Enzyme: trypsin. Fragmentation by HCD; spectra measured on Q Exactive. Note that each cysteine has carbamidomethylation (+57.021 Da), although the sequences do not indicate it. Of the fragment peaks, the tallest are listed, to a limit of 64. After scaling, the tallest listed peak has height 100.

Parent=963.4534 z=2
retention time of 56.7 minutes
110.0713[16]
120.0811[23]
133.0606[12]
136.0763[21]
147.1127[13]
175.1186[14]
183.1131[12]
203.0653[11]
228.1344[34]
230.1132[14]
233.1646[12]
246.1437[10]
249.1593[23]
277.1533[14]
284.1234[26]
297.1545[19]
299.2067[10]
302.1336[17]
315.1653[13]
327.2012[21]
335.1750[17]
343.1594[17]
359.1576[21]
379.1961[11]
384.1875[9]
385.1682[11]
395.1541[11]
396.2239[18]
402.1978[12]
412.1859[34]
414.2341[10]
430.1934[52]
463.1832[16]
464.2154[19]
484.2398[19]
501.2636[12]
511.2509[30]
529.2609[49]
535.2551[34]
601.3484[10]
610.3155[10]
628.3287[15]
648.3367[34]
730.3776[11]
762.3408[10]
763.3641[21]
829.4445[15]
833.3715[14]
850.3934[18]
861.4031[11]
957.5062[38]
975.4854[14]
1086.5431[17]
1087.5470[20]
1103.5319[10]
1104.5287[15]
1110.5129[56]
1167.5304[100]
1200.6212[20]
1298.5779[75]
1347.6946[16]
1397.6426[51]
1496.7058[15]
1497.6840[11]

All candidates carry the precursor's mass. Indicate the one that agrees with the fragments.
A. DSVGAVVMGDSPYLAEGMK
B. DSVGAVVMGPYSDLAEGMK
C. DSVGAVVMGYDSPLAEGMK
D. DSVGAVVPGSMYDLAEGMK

(B)
Match counts for b and y ions: 16 for A, 18 for B, 16 for C and 15 for D.

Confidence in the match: near certain
Interpreted peaks:
- 1167.53: y11+
- 1298.58: y12+
- 1110.51: y10+
- 430.19: b5+
- 1397.64: y13+
- 529.26: b6+
- 412.19: b5-H2O+
- 648.34: y6+
- 535.26: y5+
- 228.13: int. VGA
- 511.25: b6-H2O+
- 284.12: b3-H2O+
- 763.36: y7+
- 136.08: immonium Y
- 359.16: b4+
- 327.20: int. VGAV
- 464.22: y4+
- 850.39: y8+
- 302.13: b3+
- 335.18: y3+
- 463.18: int. PYSD
- 628.33: b7+
- 1496.71: y14+
- 833.37: y8-NH3+
- 147.11: y1+
- 315.17: int. SVGA
- 501.26: a6+
- 402.20: a5+
- 203.07: b2+
- 610.32: b7-H2O+